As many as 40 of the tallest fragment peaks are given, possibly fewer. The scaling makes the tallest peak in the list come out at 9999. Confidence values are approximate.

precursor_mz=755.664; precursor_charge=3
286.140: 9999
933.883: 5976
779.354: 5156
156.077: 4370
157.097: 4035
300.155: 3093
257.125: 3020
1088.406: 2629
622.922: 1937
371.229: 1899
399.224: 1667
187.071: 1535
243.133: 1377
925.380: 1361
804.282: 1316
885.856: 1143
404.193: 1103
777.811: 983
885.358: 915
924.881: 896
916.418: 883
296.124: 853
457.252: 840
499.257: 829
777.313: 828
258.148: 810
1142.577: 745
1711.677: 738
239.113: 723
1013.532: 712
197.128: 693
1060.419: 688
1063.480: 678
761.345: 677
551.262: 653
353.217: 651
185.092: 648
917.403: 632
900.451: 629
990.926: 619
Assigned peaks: 156.077 -> y1 +H; 257.125 -> y2 +T; 404.193 -> y3 +F; 551.262 -> y4 +F; 779.354 -> y6 +PM; 916.418 -> y7 +H; 1063.480 -> y8 +F; 777.313 -> y12++; 885.358 -> y14++ +SE; 933.883 -> y15++ +P; 157.097 -> b2 +VG; 286.140 -> b3 +E; 399.224 -> b4 +L; 239.113 -> y2-H2O; 761.345 -> y6-H2O; 924.881 -> y15-H2O++; 258.148 -> a3; 371.229 -> a4; 185.092 -> internal-PS; 187.071 -> internal-GE; 243.133 -> internal-EL; 300.155 -> internal-GEL; 777.811 -> y12++ iso1; 885.856 -> y14++ iso1; 925.380 -> y15-H2O++ iso1
ID: VGELPSETC[+57.0215]NDFHPMFFTH
P(correct): 99%
Modified residues: carbamidomethylation on C9; Molecular formula: C101H141N25O31S2; Cleavages seen: 12 of 18; Organism: Homo sapiens; Neutral mass: 2263.970 Da

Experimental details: The sample analysed here came from Homo sapiens. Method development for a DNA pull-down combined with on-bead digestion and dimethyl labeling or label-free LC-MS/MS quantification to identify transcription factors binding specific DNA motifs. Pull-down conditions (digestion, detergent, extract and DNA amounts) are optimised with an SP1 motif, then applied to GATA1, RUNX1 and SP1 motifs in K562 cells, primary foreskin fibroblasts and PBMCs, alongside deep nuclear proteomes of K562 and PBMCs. Fragmentation mode: HCD.